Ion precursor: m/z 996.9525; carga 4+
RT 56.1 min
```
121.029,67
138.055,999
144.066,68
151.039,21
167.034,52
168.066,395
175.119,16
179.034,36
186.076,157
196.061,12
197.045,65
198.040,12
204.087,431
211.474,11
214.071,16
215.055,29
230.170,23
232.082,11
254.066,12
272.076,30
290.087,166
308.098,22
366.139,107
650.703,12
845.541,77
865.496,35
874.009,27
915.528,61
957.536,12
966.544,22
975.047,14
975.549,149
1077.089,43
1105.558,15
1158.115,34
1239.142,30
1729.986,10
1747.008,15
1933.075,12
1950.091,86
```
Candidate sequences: unassigned
Precursor neutral mass: 3983.781 Da

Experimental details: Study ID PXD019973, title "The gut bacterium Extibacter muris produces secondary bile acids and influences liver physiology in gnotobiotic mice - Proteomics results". The sample analysed here came from Mus musculus. Experimental condition: material: liver. Digestion: trypsin. Spectra were acquired on Q Exactive HF.